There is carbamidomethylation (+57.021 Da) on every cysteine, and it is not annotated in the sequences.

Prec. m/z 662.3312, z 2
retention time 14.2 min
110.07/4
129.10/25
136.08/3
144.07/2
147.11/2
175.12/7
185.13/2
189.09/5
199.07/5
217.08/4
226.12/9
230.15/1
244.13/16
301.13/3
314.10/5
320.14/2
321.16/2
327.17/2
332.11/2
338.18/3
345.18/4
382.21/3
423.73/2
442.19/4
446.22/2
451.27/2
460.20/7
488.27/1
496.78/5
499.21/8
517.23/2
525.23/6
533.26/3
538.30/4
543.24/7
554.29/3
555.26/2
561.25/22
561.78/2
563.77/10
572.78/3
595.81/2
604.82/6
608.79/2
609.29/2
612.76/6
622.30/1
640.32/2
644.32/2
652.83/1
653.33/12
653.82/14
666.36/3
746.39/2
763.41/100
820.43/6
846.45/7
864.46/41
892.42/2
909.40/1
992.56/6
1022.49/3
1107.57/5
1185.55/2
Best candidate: DTDKTPQSIYR
P(correct): 99%
Other candidates: nothing close
Chemical formula: C56H90N16O21
Calculated monoisotopic mass: 1322.6466 Da
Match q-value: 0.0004
From protein: Cilia- and flagella-associated protein 107 (CFAP107, Q8N1D5)
Taxon: Homo sapiens
Neutral mass: 1322.648 Da
Fragment matches:
136.08: Imm-Y
175.12: y1
189.09: a2
199.07: b2-H2O
217.08: b2
226.12: int. PQ
230.15: int. KT
244.13: int. DK
314.10: b3-H2O
321.16: y2-NH3
327.17: int. TPQ
332.11: b3
338.18: y2
345.18: int. TDK
382.21: y6++
423.73: y7-H2O++
442.19: b4-H2O
446.22: int. TDKT
451.27: y3
460.20: b4
488.27: y8-NH3++
496.78: y8++
533.26: a5
538.30: y4
543.24: b5-H2O
554.29: y9++
561.25: b5
595.81: y10-H2O++
604.82: y10++
653.33: parent-H2O++
653.82: parent-NH3++
666.36: y5
746.39: y6-NH3
763.41: y6
846.45: y7-H2O
864.46: y7
992.56: y8
1107.57: y9

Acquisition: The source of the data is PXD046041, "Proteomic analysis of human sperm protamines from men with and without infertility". Sample: Homo sapiens. The study assesses protamine isoforms and post-translational modifications in human sperm to find how they differ in infertile men with reduced sperm motility or low sperm count. Sperm from fertile normozoospermic men, infertile asthenozoospermic men and infertile oligoasthenoteratozoospermic men were analysed by top-down and bottom-up LC-MS. These bottom-up runs digest gel-isolated protamine bands with trypsin, chymotrypsin or elastase. Hypotonic sperm lysis, reduction/alkylation, HCl acid extraction and TCA precipitation of protamines; SDS-PAGE protamine 1/2 bands digested with trypsin, chymotrypsin or elastase; nanoLC C18 30 min gradient, Orbitrap Fusion Lumos data-dependent MS/MS. Conditions of this sample: material: sperm; extract: acid-extracted protamines, gel bands of protamine 1 and 2. The peptides come from proteins digested with trypsin. The peptides were measured on Orbitrap Fusion Lumos.